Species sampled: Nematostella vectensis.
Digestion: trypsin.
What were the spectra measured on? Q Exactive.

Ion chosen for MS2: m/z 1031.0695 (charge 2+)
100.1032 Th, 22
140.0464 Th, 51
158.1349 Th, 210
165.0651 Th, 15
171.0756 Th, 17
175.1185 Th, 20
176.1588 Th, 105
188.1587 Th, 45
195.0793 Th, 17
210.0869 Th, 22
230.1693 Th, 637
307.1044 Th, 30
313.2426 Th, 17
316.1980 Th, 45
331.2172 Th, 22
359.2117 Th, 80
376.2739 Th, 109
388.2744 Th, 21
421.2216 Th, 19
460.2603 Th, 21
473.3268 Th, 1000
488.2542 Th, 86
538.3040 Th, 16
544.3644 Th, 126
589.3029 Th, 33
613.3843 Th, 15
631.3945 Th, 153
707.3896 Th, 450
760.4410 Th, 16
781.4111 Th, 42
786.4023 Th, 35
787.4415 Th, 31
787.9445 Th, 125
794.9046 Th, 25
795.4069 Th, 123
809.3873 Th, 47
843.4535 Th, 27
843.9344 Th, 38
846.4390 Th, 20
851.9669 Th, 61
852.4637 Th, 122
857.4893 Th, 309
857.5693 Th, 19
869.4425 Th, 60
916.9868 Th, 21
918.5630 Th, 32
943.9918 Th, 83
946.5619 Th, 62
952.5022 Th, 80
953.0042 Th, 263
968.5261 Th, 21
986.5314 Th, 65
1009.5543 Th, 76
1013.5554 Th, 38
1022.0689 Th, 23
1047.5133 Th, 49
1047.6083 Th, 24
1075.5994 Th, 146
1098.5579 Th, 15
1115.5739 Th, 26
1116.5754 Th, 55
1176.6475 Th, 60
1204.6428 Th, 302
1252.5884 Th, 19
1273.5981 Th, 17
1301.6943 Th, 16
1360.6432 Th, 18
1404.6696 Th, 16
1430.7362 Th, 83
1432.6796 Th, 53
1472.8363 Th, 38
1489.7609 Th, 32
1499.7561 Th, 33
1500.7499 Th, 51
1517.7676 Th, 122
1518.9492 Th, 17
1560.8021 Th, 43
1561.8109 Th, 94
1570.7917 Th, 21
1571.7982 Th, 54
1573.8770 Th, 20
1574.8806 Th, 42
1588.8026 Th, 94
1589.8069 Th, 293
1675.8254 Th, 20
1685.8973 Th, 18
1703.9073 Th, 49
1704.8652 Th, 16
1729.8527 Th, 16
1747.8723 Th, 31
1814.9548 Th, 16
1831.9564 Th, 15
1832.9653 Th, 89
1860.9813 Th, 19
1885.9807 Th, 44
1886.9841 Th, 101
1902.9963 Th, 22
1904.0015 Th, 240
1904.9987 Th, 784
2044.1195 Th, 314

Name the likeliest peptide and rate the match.
[TMT6plex]-EETK[TMT6plex]EEPESAPK[TMT6plex] (0.99)

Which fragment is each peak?
cleaved tag 230.1693
a1 331.2172
b1 359.2117
y1 376.2739
a2 460.2603
y2 473.3268
b2 488.2542
y3 544.3644
b3 589.3029
y4-H2O 613.3843
y4 631.3945
y5 760.4410
y10²⁺ 787.4415
b10²⁺ 794.9046
y11-NH3²⁺ 843.4535
y11²⁺ 851.9669
y11²⁺ isotope 852.4637
y6 857.4893
a4 918.5630
b4 946.5619
y7-H2O 968.5261
y7 986.5314
prec-H2O²⁺ 1022.0689
a5 1047.6083
b5 1075.5994
y8 1115.5739
a6 1176.6475
b6 1204.6428
b7 1301.6943
b8 1430.7362
y9 1472.8363
b9-H2O 1499.7561
b9-NH3 1500.7499
b9 1517.7676
a10 1560.8021
b10-H2O 1570.7917
y10 1573.8770
b10 1588.8026
y11-NH3 1685.8973

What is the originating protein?
Histidine kinase/HSP90-like ATPase domain-containing protein (NEMVEDRAFT_v1g181671, A7RT97), residues 22 to 33.

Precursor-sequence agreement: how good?
Referenced to the computed m/z of 1031.0696, the error is -0.1 ppm.

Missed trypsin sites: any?
n = 1; after K4.

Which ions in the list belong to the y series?
y1, y2, y3, y4, y5, y6, y7, y8, y9, y10 and y11.